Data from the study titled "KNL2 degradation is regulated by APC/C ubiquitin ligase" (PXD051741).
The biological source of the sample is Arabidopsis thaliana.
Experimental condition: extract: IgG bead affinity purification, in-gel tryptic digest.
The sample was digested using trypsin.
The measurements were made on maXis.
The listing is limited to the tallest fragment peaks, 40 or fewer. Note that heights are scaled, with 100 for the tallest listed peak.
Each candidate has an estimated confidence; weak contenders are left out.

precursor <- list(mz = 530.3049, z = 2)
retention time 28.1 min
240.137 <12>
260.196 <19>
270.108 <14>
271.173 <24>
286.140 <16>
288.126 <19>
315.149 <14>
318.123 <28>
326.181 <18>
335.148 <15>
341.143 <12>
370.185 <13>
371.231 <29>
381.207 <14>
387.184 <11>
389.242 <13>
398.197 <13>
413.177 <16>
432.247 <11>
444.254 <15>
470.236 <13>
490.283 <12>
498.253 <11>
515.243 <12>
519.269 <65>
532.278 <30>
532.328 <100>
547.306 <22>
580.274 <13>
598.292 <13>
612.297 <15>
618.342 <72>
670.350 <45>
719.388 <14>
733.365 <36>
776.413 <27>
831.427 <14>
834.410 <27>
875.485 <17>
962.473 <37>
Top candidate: IAVGTAGTELK
Confidence: 99%
Theoretical neutral mass: 1058.5972 Da
Mass error: -1.8 ppm
Measured neutral mass: 1058.595 Da
Order taken from the database: I1-A2, L10-K11
Fragment matches:
m/z 260.196: y2
m/z 371.231: y3-H2O
m/z 389.242: y3
m/z 490.283: y4
m/z 547.306: y5
m/z 618.342: y6
m/z 719.388: y7
m/z 776.413: y8
m/z 875.485: y9
Probably mixed in: VGATDVAIC(cam)R, 2+, precursor 531.27. Ions: y2 335.148, y4 519.269, y6 733.365, y7 834.410, y9 962.473